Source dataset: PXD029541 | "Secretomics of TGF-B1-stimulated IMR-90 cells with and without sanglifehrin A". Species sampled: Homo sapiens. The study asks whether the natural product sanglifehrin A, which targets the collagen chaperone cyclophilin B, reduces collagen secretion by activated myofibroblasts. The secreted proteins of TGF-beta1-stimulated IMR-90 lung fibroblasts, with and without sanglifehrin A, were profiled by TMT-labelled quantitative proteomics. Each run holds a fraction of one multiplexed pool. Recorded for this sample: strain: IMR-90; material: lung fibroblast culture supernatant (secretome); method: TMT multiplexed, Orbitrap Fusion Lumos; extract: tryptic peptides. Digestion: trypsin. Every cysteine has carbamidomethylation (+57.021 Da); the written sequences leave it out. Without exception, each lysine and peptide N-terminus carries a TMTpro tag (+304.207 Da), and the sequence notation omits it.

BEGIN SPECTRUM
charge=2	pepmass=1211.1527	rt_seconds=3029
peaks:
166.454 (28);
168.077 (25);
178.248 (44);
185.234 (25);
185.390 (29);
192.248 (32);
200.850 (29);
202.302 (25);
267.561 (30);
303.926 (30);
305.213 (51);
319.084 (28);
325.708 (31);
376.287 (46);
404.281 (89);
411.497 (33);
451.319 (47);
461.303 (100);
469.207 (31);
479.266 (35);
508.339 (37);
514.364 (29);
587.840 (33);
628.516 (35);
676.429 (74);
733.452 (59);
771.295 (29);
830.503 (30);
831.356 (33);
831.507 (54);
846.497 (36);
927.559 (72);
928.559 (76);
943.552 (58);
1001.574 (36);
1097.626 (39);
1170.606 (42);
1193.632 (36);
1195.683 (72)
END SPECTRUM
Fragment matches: 451.319 is y1, 508.339 is y2, 676.429 is y4, 733.452 is y5, 846.497 is y6, 943.552 is y7, 1097.626 is y9, 404.281 is b1, 461.303 is b2, 1170.606 is b10, 376.287 is a1, 305.213 is tag ion
Peptide: VGP(+15.99)P(+15.99)GPSGNAGPPGPP(+15.99)GPAGK - 20%; else VGPP(+15.99)GP(+15.99)SGNAGPPGPP(+15.99)GPAGK - 20%; else VGP(+15.99)P(+15.99)GPSGNAGPP(+15.99)GPPGPAGK - 15%; else VGPP(+15.99)GP(+15.99)SGNAGPP(+15.99)GPPGPAGK - 15%; else none of these - 30%